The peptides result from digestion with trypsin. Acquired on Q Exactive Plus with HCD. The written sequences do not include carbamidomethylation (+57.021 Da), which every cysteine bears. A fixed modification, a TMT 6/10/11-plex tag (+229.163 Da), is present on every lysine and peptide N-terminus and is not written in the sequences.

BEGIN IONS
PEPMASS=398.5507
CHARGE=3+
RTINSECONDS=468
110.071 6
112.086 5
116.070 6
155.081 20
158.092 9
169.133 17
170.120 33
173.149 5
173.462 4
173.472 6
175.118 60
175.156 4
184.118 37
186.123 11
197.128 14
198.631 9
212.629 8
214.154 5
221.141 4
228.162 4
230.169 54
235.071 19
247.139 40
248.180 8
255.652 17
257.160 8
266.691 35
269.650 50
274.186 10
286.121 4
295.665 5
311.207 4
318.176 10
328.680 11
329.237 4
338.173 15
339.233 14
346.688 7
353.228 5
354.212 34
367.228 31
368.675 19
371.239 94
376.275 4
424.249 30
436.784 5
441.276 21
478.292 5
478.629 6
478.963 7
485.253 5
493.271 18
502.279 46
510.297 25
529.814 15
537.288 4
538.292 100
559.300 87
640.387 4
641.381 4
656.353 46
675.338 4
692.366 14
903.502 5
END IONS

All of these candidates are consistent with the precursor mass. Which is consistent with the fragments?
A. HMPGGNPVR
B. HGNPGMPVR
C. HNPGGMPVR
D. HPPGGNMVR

B fits best. Count the b and y ions that match: 6 for A, 17 for B, 11 for C and 4 for D.

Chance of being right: 0.99
Explained peaks: 110.071 H immonium, 112.086 R-NH3 immonium, 155.081 int. PG, 158.092 y1-NH3, 169.133 int. PV-CO, 175.118 y1, 184.118 b1^2+, 186.123 y3^2+, 197.128 int. PV, 212.629 b2^2+, 230.169 intact tag, 257.160 y2-NH3, 269.650 b3^2+, 274.186 y2, 286.121 int. PGM, 318.176 b4^2+, 328.680 y6^2+, 338.173 b5-NH3^2+, 339.233 a1, 346.688 b5^2+, 353.228 y3-H2O, 354.212 y3-NH3, 367.228 b1, 371.239 y3, 424.249 b2, 485.253 y4-NH3, 502.279 y4, 510.297 a3, 538.292 b3, 559.300 y5, 656.353 y6, 675.338 b5-NH3, 692.366 b5